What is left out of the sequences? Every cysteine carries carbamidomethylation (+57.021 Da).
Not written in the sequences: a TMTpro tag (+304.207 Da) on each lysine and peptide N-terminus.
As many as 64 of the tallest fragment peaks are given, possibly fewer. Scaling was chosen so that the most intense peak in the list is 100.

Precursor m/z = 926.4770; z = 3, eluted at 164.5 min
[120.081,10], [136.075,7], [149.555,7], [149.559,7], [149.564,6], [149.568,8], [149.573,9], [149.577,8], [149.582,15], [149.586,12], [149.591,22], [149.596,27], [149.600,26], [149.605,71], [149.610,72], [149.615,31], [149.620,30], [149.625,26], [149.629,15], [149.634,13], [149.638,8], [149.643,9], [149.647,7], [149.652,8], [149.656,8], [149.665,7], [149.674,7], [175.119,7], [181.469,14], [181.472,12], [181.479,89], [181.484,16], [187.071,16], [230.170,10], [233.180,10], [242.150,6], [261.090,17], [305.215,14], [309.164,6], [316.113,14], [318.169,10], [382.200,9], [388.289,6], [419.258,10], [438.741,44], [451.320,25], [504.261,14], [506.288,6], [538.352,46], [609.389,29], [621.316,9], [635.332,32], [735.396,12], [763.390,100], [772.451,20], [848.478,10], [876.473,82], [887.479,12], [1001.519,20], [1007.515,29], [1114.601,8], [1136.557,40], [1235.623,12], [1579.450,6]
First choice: NSEQIMEVGEELINDYASK (prob. 99%)
Calculated mass: 2776.4086 Da
Intensity explained: 41%
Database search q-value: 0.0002
Protein's organism: Mus musculus
Neutral mass: 2776.409 Da
Order taken from the database: G9-L12
Fragment ions:
y1 451.32
y2 538.35
y3 609.39
y4 772.45
y5 887.48
y6 1001.52
y7 1114.60
b1 419.26
b2 506.29
b3 635.33
b4 763.39
b5 876.47
b6 1007.52
b7 1136.56
b8 1235.62
a4 735.40
a5 848.48
GEE internal 316.11
Y immonium 136.08
cleaved tag 305.22

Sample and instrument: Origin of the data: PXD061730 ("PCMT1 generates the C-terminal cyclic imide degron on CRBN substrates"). Organisms in this study: Homo sapiens and Mus musculus. Conditions of this sample: run type: fraction series; material: hippocampus; tmt channels: wild type and Crbn knockout mice (4 each); fraction: 4. Peptides were generated by digestion with trypsin. Fragment spectra were generated by HCD and measured on Orbitrap Eclipse.